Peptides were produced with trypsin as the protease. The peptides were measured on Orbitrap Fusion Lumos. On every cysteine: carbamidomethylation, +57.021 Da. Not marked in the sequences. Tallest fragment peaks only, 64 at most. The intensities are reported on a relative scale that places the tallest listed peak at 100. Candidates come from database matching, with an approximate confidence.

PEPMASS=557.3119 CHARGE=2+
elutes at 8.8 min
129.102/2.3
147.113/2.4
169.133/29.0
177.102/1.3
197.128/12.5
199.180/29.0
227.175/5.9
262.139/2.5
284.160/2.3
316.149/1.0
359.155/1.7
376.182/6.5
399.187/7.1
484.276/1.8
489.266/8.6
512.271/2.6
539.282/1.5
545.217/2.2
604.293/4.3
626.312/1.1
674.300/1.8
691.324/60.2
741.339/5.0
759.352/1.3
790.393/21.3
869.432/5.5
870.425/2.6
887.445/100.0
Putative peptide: LIPVSDINDK 99%
Formula: C49H84N12O17 | Explained intensity: 96% | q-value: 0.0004 | Stretches of unproven order: none
Matched peaks:
129.102  y1-18
147.113  y1
169.133  int PV-28
197.128  int PV
199.180  a2
227.175  b2
262.139  y2
284.160  int PVS
316.149  int SDI
359.155  y3-17
376.182  y3
399.187  int PVSD
489.266  y4
512.271  int PVSDI
604.293  y5
626.312  int PVSDIN
674.300  y6-17
691.324  y6
790.393  y7
869.432  y8-18
870.425  y8-17
887.445  y8